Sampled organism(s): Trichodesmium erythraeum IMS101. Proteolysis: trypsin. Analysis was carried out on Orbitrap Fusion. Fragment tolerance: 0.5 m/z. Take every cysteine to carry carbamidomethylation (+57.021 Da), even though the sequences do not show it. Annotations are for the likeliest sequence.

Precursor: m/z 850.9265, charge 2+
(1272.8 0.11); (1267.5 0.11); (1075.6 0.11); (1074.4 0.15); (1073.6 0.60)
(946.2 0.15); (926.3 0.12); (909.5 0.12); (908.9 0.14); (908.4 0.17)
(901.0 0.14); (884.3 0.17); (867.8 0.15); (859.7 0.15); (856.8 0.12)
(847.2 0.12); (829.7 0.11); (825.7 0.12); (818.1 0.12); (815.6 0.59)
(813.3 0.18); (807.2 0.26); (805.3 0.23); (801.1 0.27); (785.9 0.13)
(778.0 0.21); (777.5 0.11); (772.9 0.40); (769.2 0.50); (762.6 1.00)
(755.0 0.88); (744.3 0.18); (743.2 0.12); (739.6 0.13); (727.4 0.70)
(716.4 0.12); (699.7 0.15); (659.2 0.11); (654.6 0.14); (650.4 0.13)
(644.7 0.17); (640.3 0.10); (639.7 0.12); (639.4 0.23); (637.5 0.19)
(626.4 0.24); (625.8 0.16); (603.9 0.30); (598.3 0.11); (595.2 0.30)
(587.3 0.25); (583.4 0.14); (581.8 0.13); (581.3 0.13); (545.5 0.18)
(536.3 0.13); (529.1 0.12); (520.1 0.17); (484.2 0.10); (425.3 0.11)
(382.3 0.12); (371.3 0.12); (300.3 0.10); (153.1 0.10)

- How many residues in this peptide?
  The peptide has 15 residues.

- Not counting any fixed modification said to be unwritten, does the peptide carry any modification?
  The answer is no.

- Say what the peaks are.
  b3 (300.3) | y4 (545.5) | y5 (644.7) | y6 (772.9) | y9 (1073.6) | y9 M+1 (1074.4) | y11 (1272.8)

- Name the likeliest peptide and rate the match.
  EVAEAKDGEQVLEQR
Certainty: near certain, 99%

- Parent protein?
  peptidylprolyl isomerase (Tery_1312, Q116D7), residues 141 to 155.

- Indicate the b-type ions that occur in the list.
  b3.

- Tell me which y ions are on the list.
  y4, y5, y6, y9 and y11.